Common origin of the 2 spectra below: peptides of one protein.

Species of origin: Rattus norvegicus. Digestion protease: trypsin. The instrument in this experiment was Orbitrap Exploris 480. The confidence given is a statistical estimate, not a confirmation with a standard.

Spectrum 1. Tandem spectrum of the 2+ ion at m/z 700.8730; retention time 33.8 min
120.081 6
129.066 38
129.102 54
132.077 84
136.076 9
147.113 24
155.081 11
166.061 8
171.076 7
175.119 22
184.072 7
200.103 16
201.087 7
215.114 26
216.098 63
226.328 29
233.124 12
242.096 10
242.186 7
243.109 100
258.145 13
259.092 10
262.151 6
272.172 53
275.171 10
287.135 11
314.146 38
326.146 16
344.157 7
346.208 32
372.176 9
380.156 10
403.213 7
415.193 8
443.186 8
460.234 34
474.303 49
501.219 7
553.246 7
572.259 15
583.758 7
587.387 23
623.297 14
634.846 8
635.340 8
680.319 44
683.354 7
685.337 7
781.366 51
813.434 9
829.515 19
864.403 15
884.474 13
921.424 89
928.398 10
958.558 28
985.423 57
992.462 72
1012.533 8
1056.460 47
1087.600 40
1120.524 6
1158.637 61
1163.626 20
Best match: NQAEEELIKAQK
Estimated probability: 0.99
Could also be: none close
Ions assigned: y1+ = 147.113, y2+ = 275.171, y3+ = 346.208, y4+ = 474.303, y5+ = 587.387, y7+ = 829.515, y8+ = 958.558, y9+ = 1087.600, y10+ = 1158.637, b2+ = 243.109, b3+ = 314.146, b4+ = 443.186, y1-H2O+ = 129.102, y2-NH3+ = 258.145, y11-H2O++ = 634.846, y11-NH3++ = 635.340, a2+ = 215.114, a4+ = 415.193, EEL internal = 372.176, EEEL internal = 501.219

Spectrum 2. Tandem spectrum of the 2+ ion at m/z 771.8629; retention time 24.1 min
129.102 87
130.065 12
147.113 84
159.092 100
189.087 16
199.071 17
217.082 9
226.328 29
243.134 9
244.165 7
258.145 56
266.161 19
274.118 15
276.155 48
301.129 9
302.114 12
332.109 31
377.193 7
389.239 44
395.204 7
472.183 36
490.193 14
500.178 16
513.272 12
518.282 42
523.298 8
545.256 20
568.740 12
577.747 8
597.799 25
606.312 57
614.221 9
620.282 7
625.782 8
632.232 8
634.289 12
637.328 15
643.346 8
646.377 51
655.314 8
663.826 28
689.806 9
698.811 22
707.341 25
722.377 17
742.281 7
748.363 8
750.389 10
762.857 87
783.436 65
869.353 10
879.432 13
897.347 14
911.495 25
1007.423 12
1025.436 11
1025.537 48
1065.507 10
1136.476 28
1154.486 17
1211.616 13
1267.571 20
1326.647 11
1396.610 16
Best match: ESDWNQHKELEK
Estimated probability: 0.99
Could also be: none close
Ions assigned: y1+ = 147.113, y2+ = 276.155, y3+ = 389.239, y4+ = 518.282, y5+ = 646.377, y6+ = 783.436, y7+ = 911.495, y8+ = 1025.537, y8++ = 513.272, y9+ = 1211.616, y9++ = 606.312, y10+ = 1326.647, y10++ = 663.826, y11++ = 707.341, b2+ = 217.082, b3+ = 332.109, b5+ = 632.232, b7+ = 897.347, b8+ = 1025.436, b9+ = 1154.486, b9++ = 577.747, b10+ = 1267.571, b10++ = 634.289, b11+ = 1396.610, b11++ = 698.811, y1-H2O+ = 129.102, y2-H2O+ = 258.145, y9-NH3++ = 597.799, y10-NH3++ = 655.314, b2-H2O+ = 199.071, b4-H2O+ = 500.178, b5-H2O+ = 614.221, b6-H2O+ = 742.281, b9-H2O+ = 1136.476, b9-H2O++ = 568.740, b10-NH3++ = 625.782, b11-H2O++ = 689.806, a2+ = 189.087, a7+ = 869.353, precursor-H2O++ = 762.857, EL internal = 243.134, HK internal = 266.161, DW-CO internal = 274.118, WN internal = 301.129, DW internal = 302.114, HKE-H2O internal = 377.193, HKE internal = 395.204, imm. W = 159.092

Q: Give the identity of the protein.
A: Myc box-dependent-interacting protein 1 (Bin1, O08839).

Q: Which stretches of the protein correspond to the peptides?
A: NQAEEELIKAQK (203-214), ESDWNQHKELEK (563-574).

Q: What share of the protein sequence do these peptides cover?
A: 24 of 588 residues (4%).